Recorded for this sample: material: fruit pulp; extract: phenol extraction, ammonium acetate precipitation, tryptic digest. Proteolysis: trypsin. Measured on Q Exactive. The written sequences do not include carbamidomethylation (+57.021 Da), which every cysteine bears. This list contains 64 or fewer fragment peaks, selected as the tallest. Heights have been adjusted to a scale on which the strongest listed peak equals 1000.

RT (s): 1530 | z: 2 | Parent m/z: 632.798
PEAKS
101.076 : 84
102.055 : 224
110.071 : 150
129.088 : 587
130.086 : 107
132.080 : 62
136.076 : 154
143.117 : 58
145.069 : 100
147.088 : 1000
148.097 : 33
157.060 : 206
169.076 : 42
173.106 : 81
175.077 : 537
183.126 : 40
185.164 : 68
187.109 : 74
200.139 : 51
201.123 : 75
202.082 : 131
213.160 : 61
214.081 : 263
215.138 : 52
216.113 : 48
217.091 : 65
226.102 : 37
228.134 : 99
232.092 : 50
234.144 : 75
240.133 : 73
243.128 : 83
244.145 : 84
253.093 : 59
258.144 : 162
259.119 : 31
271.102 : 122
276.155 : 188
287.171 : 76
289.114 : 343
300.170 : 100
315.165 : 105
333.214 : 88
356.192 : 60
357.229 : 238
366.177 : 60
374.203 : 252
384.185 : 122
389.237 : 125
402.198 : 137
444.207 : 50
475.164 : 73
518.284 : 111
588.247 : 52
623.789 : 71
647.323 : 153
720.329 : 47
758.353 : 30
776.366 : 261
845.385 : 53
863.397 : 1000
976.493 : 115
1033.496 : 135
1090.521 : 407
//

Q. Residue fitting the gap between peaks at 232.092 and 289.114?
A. Taking the difference yields 57.022, in agreement with glycine (G), residue mass 57.021.

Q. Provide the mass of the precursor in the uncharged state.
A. 1263.581 Da, found by subtracting 1.00728 from the m/z and multiplying the difference by 2.

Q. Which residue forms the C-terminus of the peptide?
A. K = lysine.

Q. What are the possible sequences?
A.
#1 SSGGLSEEEIEK, 0.99

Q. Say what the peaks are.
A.
* 276.155 = y(2)
* 389.237 = y(3)
* 518.284 = y(4)
* 647.323 = y(5)
* 776.366 = y(6)
* 863.397 = y(7)
* 976.493 = y(8)
* 1033.496 = y(9)
* 1090.521 = y(10)
* 232.092 = b(3)
* 289.114 = b(4)
* 402.198 = b(5)
* 130.086 = y(1)-17
* 258.144 = y(2)-18
* 758.353 = y(6)-18
* 845.385 = y(7)-18
* 157.060 = b(2)-18
* 214.081 = b(3)-18
* 271.102 = b(4)-18
* 384.185 = b(5)-18
* 374.203 = a(5)
* 623.789 = precursor-18(2+)
* 201.123 = int. LS
* 202.082 = int. SGG
* 228.134 = int. GGL
* 315.165 = int. SGGL
* 475.164 = int. SEEE
* 102.055 = imm(E)

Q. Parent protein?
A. (wild Malaysian banana) hypothetical protein (GSMUA_184470.1, A0A804JQ49, Musa acuminata), residues 555 to 566; the same sequence is also encoded elsewhere (other genes: 5).